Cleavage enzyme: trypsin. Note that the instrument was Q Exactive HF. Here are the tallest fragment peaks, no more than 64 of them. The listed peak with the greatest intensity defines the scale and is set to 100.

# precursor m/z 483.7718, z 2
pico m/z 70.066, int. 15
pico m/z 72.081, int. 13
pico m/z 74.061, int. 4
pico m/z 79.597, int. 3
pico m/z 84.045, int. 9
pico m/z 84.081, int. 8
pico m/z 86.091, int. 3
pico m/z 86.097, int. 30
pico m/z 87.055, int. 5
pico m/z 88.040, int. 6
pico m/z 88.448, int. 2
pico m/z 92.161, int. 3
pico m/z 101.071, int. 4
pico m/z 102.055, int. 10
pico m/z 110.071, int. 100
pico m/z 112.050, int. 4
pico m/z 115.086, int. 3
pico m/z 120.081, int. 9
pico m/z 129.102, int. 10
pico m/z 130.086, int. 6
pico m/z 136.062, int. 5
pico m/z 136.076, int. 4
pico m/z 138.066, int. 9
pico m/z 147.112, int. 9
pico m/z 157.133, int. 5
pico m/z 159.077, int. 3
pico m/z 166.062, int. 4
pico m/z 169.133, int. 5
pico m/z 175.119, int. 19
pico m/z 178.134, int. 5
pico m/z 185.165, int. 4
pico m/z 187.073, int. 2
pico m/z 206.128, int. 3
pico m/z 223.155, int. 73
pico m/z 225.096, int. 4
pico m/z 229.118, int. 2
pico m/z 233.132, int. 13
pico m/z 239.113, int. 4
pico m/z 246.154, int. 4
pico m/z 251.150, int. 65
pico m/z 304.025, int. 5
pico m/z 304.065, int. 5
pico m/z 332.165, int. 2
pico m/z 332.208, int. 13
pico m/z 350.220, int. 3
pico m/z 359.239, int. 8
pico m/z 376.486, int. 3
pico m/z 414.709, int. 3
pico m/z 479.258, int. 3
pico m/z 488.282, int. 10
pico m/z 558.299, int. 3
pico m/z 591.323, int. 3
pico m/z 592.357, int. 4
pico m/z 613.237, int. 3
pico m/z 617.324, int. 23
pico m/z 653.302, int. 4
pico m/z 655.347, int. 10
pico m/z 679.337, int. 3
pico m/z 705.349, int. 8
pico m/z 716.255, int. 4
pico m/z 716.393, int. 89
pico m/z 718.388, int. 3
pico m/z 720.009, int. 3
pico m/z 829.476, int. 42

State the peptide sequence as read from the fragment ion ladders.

Precursor: m/z 483.7718; charge: 2+; neutral mass: 965.529 Da.

y ions: C-terminus first, starting mass water plus a proton (19.018):
y1 175.119: +156.101 = R
y3 359.239: +184.120 = tentatively A + L/I, order unknown
y4 488.282: +129.043 = E
y5 617.324: +129.042 = E
y6 716.393: +99.069 = V
y7 829.476: +113.083 = L/I
Last y -> MH+ (whole peptide): 137.06 = H

b ions read from the N-terminal end; the starting point is a proton (1.007):
b2 251.150: +250.143 = tentatively H + L/I, order unknown
b3 350.220: +99.070 = V
b4 479.258: +129.038 = E
b6 679.337: +200.079 = tentatively A + E, order unknown
Gap from the last b ion to MH+ - H2O: 269.19 = tentatively L/I + R, order unknown

Given the precursor mass, the b ion at 679.337 and the y ion at 359.239 break bonds that are 71.03 apart: A
Given the precursor mass, the b ion at 679.337 and the y ion at 175.119 break bonds that are 113.09 apart: L/I

Answer: the peptide is HLVEEALR, with calculated mass 965.529 Da. The mass differences alone cannot distinguish L from I.

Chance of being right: 99%
Fragment ions: 110.071 (Imm-H); 716.393 (y6); 223.155 (a2); 251.150 (b2); 829.476 (y7); 86.097 (Imm-L/I); 617.324 (y5); 175.119 (y1); 72.081 (Imm-V); 332.208 (b3-H2O); 102.055 (Imm-E); 488.282 (y4); 84.045 (Imm-E-H2O); 359.239 (y3); 479.258 (b4); 679.337 (b6); 350.220 (b3); 229.118 (int VE)